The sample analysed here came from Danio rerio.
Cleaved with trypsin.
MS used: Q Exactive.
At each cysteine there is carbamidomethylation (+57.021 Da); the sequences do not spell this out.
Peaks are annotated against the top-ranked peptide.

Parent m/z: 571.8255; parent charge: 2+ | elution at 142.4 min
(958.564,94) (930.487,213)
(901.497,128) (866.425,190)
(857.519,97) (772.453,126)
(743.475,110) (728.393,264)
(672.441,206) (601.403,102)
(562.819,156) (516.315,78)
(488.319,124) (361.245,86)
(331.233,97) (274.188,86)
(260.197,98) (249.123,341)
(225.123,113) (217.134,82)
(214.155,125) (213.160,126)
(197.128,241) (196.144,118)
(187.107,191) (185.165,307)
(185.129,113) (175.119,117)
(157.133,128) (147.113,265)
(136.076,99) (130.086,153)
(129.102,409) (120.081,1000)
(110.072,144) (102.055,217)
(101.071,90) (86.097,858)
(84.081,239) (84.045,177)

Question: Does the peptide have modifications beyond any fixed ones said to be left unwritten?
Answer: None to report.

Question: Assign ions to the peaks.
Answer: 147.113 is y1; 260.197 is y2; 331.233 is y3; 772.453 is y7; 901.497 is y8; 129.102 is y1-H2O; 130.086 is y1-NH3; 225.123 is b2-NH3; 866.425 is b8-NH3; 101.071 is a1; 214.155 is a2; 562.819 is parent-H2O++; 84.045 is immonium E-H2O; 84.081 is immonium K-NH3; 86.097 is immonium L/I; 102.055 is immonium E

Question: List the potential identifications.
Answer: QLEAEIQALK (0.99)
Likely co-fragmented peptide: LATNAAITVLR (2+), giving 175.119 is y1; 185.129 is b2; 488.319 is y4; 601.403 is y5; 672.441 is y6; 743.475 is y7; 857.519 is y8; 958.564 is y9